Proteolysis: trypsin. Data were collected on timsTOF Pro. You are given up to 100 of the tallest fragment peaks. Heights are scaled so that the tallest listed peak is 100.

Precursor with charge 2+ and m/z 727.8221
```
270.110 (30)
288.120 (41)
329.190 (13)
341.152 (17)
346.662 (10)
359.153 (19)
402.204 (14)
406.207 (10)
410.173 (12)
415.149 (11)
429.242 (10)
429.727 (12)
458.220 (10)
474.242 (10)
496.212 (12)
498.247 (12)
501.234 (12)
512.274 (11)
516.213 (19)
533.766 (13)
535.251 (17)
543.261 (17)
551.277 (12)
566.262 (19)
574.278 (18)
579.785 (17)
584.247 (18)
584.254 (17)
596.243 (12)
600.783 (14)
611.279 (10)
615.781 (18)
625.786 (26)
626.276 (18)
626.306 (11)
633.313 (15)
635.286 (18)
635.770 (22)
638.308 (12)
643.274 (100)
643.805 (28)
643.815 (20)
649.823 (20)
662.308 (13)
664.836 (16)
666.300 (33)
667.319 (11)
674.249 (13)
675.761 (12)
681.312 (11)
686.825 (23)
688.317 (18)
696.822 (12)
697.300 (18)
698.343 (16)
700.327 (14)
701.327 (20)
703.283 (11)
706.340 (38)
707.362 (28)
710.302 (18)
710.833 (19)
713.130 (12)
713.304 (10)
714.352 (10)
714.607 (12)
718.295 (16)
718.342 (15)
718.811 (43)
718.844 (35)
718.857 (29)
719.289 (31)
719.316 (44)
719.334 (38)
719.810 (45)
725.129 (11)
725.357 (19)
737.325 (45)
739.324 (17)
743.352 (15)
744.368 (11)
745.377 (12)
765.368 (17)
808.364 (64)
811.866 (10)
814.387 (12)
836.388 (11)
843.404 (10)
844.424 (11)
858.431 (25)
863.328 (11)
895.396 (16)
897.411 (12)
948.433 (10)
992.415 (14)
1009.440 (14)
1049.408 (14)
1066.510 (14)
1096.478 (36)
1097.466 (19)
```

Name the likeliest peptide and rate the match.
GETASNSAAMEQMK
ID confidence: 99%

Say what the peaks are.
{"808.36": "y7", "737.33": "y6", "719.32": "y6-H2O", "718.81": "parent-H2O++", "288.12": "b3", "1096.48": "y10", "666.30": "y5", "719.29": "parent-NH3++", "270.11": "b3-H2O", "625.79": "y12-H2O++", "359.15": "b4", "626.28": "y12-NH3++", "584.25": "y11++", "535.25": "y4", "718.30": "b8", "895.40": "y8", "992.42": "y9-NH3", "1009.44": "y9", "1049.41": "b11", "496.21": "y9-H2O++", "406.21": "y3"}

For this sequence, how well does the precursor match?
Against the calculated m/z of 727.8161, the error is +8.2 ppm.

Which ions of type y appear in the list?
y3, y4, y5, y6, y7, y8, y9, y10 and y11.

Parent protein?
Multifunctional fusion protein (secF, A0A5C6K2E9), residues 289 to 302 (shared; other genes: 1).

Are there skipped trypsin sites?
No missed cleavages.